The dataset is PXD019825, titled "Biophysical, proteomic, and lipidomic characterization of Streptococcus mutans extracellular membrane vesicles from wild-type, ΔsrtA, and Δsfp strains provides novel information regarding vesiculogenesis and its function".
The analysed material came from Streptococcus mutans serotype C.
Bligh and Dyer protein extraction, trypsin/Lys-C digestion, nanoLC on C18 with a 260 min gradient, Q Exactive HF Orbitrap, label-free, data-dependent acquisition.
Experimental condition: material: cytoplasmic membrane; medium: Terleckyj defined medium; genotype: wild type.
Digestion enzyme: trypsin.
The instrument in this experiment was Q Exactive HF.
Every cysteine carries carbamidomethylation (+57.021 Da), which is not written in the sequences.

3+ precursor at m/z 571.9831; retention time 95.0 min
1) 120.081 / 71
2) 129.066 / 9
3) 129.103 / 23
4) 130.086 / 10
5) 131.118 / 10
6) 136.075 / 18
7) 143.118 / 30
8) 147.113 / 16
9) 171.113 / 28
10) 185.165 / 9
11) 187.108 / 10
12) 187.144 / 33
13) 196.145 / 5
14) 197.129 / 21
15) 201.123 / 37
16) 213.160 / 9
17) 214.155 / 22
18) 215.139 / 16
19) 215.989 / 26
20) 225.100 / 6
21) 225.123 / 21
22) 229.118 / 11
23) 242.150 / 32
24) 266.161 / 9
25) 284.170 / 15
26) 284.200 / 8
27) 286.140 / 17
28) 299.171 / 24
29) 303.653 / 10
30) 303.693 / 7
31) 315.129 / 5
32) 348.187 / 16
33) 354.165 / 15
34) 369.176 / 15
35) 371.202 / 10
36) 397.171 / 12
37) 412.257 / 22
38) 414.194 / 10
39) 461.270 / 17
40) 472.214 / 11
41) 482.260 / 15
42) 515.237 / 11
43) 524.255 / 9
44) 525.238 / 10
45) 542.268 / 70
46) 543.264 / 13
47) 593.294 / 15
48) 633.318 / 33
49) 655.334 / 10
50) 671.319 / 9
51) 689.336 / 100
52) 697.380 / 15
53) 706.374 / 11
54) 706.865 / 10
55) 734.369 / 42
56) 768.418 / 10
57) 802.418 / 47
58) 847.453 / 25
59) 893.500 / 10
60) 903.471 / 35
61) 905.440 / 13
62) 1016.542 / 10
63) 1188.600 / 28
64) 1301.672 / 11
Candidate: LQAQDVLVLTGDLGSGK
Estimated probability: 99%
Close rivals: none
Calculated mass: 1712.9309 Da
Intensity explained: 25%
Bond coverage: 9 of 16
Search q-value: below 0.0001
Neutral mass: 1712.927 Da
Order not fixed by the main ion series: L1-Q2, A3-V6, G11-D12, G14-G16
Peak identities:
* 734.37 = y8
* 633.32 = y7
* 242.15 = b2
* 847.45 = y9
* 129.10 = y1-H2O
* 214.16 = a2
* 225.12 = b2-NH3
* 286.14 = internal GDL
* 461.27 = y5
* 348.19 = y4
* 147.11 = y1
* 768.42 = b7
* 655.33 = b6
* 130.09 = y1-NH3
* 414.19 = internal AQDV
* 187.11 = y2-NH3
* 315.13 = internal AQD
Likely interfering peptide: LGIQIGDLTLFGNSHK/3 at m/z 571.65, with b2 171.11, y2 284.17, y3 371.20, b4 412.26, y5 542.27, y6 689.34, y7 802.42, y8 903.47, y11 1188.60